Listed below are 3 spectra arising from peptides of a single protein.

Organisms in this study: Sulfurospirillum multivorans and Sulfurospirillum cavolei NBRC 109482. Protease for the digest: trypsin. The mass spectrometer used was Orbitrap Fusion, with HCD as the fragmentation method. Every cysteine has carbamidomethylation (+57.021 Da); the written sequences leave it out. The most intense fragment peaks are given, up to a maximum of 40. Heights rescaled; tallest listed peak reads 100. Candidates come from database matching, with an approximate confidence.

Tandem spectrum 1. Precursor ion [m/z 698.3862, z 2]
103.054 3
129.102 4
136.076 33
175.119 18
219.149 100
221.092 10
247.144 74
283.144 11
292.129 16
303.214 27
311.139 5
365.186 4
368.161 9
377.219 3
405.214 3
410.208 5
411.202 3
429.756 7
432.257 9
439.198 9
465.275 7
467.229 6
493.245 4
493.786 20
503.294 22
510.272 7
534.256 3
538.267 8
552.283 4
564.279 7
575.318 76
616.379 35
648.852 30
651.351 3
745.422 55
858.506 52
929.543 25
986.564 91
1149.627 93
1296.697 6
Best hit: VFYGALELAEKR
Posterior probability: 0.99
Alternative assignments: none found
Peaks accounted for: 175.12 y1 | 303.21 y2 | 432.26 y3 | 503.29 y4 | 616.38 y5 | 745.42 y6 | 858.51 y7 | 429.76 y7(2+) | 929.54 y8 | 465.28 y8(2+) | 986.56 y9 | 493.79 y9(2+) | 1149.63 y10 | 575.32 y10(2+) | 1296.70 y11 | 648.85 y11(2+) | 247.14 b2 | 410.21 b3 | 467.23 b4 | 538.27 b5 | 651.35 b6 | 219.15 a2 | 510.27 a5 | 221.09 internal YG | 283.14 internal FY-28 | 292.13 internal YGA | 311.14 internal FY | 368.16 internal FYG | 405.21 internal YGAL | 439.20 internal FYGA | 136.08 imm. Y

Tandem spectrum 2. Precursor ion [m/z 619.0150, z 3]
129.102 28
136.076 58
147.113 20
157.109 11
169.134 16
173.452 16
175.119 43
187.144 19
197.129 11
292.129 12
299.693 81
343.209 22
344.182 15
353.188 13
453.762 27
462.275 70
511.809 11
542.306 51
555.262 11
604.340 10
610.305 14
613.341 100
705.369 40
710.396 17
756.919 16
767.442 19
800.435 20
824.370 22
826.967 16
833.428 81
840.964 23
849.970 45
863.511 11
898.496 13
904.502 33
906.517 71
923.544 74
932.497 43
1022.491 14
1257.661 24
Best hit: RVGGATYQVPVEVRPAR
Posterior probability: 0.99
Alternative assignments: none found
Peaks accounted for: 175.12 y1 | 343.21 y3 | 299.69 y5(2+) | 923.54 y8 | 462.28 y8(2+) | 511.81 y9(2+) | 800.44 y15(2+) | 849.97 y16(2+) | 542.31 b6 | 705.37 b7 | 353.19 b7(2+) | 833.43 b8 | 932.50 b9 | 1257.66 b12 | 756.92 b14(2+) | 840.96 b16(2+) | 157.11 y1-18 | 710.40 y6-17 | 906.52 y8-17 | 453.76 y8-17(2+) | 344.18 b7-18(2+) | 904.50 a9 | 613.34 parent-17(3+) | 169.13 internal VP-28 | 197.13 internal VP | 292.13 internal YQ | 136.08 imm. Y

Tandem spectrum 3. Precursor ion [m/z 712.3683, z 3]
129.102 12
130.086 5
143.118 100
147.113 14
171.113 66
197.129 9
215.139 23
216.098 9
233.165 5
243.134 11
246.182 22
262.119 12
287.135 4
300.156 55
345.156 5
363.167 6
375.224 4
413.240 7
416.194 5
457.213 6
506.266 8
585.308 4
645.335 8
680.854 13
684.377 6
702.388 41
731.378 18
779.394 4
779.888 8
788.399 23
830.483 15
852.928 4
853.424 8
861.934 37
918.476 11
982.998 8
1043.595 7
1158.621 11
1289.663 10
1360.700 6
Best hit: GIEIFNTAMDNVKPVMEVK
Posterior probability: 0.99
Alternative assignments: none found
Peaks accounted for: 147.11 y1 | 246.18 y2 | 375.22 y3 | 506.27 y4 | 702.39 y6 | 830.48 y7 | 1043.60 y9 | 1158.62 y10 | 1289.66 y11 | 645.34 y11(2+) | 1360.70 y12 | 680.85 y12(2+) | 731.38 y13(2+) | 788.40 y14(2+) | 861.93 y15(2+) | 918.48 y16(2+) | 983.00 y17(2+) | 171.11 b2 | 300.16 b3 | 413.24 b4 | 129.10 y1-18 | 130.09 y1-17 | 684.38 y6-18 | 779.39 y14-18(2+) | 779.89 y14-17(2+) | 852.93 y15-18(2+) | 853.42 y15-17(2+) | 143.12 a2 | 197.13 internal PV | 215.14 internal IE-28 | 216.10 internal NT | 243.13 internal IE | 262.12 internal FN | 287.14 internal NTA | 345.16 internal FNT-18 | 363.17 internal FNT | 457.21 internal PVME

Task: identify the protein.
Small ribosomal subunit protein uS7 (rpsG, A0AA86AK67, Sulfurospirillum multivorans).

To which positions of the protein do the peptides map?
VFYGALELAEKR (41-52), GIEIFNTAMDNVKPVMEVK (58-76), RVGGATYQVPVEVRPAR (79-95).

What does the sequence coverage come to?
A total of 48 of 156 residues (31%).